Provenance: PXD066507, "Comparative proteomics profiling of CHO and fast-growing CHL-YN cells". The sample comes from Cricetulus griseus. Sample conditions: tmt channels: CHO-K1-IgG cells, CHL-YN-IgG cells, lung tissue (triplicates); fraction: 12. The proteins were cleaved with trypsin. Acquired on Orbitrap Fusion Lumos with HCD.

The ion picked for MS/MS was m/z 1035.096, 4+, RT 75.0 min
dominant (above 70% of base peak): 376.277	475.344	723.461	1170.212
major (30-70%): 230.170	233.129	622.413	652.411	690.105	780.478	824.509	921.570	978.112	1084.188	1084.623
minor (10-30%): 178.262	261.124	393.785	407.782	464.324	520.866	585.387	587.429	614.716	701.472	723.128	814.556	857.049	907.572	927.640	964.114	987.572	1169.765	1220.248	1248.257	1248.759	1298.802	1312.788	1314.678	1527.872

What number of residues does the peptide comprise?
Peptide length = 29 residues.

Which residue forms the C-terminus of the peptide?
Residue: lysine (K).

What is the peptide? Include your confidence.
[+229.1629]-K[+229.1629]NIILEEGK[+229.1629]EILVGDVGQTVDDPYTTFVK[+229.1629]
Conf.: 0.99

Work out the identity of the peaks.
230.170 (cleaved tag), 233.129 (internal PY-CO), 261.124 (internal PY), 376.277 (y(1)), 407.782 (b(3)²⁺), 464.324 (b(4)²⁺), 475.344 (y(2)), 520.866 (b(5)²⁺), 585.387 (b(6)²⁺), 587.429 (b(1)), 614.716 (b(10)³⁺), 622.413 (y(3)), 652.411 (b(11)³⁺), 690.105 (b(12)³⁺), 701.472 (b(2)), 723.128 (b(13)³⁺), 723.461 (y(4)), 780.478 (b(15)³⁺), 814.556 (b(3)), 824.509 (y(5)), 857.049 (b(9)²⁺), 921.570 (b(10)²⁺), 927.640 (b(4)), 978.112 (b(11)²⁺), 987.572 (y(6)), 1084.188 (b(13)²⁺), 1084.623 (y(7)), 1169.765 (b(6)), 1170.212 (b(15)²⁺), 1248.257 (b(17)²⁺), 1248.759 (b(17)²⁺ iso1), 1298.802 (b(7)), 1314.678 (y(9))

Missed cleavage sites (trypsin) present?
2: after K1 and K9.

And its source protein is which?
Cofilin 1, non-muscle (Cfl1, A0A8C2MXJ7), residues 46 to 74.